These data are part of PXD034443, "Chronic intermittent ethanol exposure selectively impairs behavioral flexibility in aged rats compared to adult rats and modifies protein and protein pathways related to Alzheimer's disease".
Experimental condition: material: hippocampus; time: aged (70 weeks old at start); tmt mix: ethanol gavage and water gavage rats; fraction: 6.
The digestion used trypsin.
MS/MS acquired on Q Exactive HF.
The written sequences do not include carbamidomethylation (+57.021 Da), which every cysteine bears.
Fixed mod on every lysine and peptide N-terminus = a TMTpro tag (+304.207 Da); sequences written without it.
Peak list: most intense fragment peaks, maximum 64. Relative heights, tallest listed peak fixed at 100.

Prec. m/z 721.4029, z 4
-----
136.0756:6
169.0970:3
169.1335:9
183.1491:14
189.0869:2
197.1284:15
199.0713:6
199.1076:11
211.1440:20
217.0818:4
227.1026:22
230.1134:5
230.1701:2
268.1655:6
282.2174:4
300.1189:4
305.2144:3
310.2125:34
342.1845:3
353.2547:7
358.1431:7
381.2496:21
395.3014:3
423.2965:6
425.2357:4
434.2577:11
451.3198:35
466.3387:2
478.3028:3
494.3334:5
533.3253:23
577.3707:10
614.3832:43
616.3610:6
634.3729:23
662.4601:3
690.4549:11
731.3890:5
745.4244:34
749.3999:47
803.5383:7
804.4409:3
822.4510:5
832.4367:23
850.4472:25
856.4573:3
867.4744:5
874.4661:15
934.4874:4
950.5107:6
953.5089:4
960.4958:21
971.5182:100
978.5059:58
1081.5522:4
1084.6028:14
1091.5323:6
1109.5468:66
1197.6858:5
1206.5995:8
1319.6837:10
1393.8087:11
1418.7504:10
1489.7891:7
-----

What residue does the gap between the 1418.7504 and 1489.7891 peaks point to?
The separation is 71.0387, consistent with alanine (A) at residue mass 71.0371.

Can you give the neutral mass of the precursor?
Result 2881.582 Da; calc: (m/z − 1.00728) × 4.

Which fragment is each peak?
y1 +K = 451.3198, y2 +Y = 614.3832, y3 +M = 745.4244, y4 +E = 874.4661, y5 +P = 971.5182, y6 +L = 1084.6028, y7 +I = 1197.6858, y9 +PV = 1393.8087, b1 +E = 434.2577, b2 +V = 533.3253, b3 +T = 634.3729, b4 +D = 749.3999, b5 +T = 850.4472, b6 +Q = 978.5059, b7 +M = 1109.5468, b8 +P = 1206.5995, b9 +L = 1319.6837, b10 +V = 1418.7504, b11 +A = 1489.7891, y4-H2O = 856.4573, y5-H2O = 953.5089, b3-H2O = 616.3610, b4-H2O = 731.3890, b5-H2O = 832.4367, b6-H2O = 960.4958, b7-H2O = 1091.5323, a5 = 822.4510, a6 = 950.5107, a7 = 1081.5522, internal AP = 169.0970, internal PV-CO = 169.1335, internal PL-CO = 183.1491, internal TD-CO = 189.0869, internal PV = 197.1284, internal TD-H2O = 199.0713, internal PE-CO = 199.1076, internal PL = 211.1440, internal TD = 217.0818, internal PE = 227.1026, internal TQ = 230.1134, internal VAP = 268.1655, internal PLV = 310.2125, internal MPL = 342.1845, internal PEM = 358.1431, internal PLVA = 381.2496, internal PVIL = 423.2965, internal PLVAP = 478.3028, internal PLVAPV = 577.3707, immonium Y = 136.0756, intact tag = 305.2144

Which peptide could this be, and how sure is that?
EVTDTQMPLVAPVILPEMYK
Conf.: 99%

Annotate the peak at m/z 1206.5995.
m/z 1206.5995, ion b8, the first 8 residues (EVTDTQMP), charge 1+.

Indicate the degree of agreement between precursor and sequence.
The computed m/z is 721.4030; the error is therefore -0.2 ppm.

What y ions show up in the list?
y1, y2, y3, y4, y5, y6, y7 and y9.